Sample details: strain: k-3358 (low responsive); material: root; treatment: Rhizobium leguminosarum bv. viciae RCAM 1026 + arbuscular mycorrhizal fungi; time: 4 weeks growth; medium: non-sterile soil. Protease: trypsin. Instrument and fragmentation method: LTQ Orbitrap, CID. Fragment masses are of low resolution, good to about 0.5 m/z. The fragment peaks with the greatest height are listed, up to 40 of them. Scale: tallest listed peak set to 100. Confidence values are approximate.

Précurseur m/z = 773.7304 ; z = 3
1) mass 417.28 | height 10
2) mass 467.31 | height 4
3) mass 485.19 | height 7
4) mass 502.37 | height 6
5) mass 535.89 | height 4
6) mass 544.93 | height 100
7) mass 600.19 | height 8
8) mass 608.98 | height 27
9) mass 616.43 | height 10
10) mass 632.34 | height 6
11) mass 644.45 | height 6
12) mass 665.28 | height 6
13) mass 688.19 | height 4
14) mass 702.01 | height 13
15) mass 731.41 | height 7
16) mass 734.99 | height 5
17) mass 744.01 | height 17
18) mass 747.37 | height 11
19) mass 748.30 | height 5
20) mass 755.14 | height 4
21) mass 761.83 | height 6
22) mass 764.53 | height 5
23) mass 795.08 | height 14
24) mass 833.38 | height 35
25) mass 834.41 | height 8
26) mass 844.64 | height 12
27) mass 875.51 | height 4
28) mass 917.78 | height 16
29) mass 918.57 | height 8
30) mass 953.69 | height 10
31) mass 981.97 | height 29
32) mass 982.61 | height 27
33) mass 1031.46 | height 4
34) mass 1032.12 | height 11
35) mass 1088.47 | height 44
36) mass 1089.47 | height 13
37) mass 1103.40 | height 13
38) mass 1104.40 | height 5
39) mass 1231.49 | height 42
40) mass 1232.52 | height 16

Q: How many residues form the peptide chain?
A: Residue count: 22.

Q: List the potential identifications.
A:
1) GSLVGAFVWDAKPSAPAYTPER: near certain

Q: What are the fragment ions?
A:
y7++ 417.28
b6-H2O+ 467.31
y4+ 502.37
y10++ 544.93
y11++ 608.98
b12++ 616.43
b7+ 632.34
y12++ 644.45
y5+ 665.28
y19+++ 688.19
y13++ 702.01
b8+ 731.41
b15-H2O++ 734.99
b15++ 744.01
y14++ 795.08
y7+ 833.38
y7+ isotope 834.41
y15++ 844.64
y16++ 917.78
y17++ 953.69
y18++ 981.97
y19++ 1031.46
y10+ 1088.47
y10+ isotope 1089.47
b11+ 1103.40
b11+ isotope 1104.40
b12+ 1231.49
b12+ isotope 1232.52

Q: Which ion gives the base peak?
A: What appears at m/z 544.93 is y10++, namely the last 10 residues (PSAPAYTPER), charge 2+.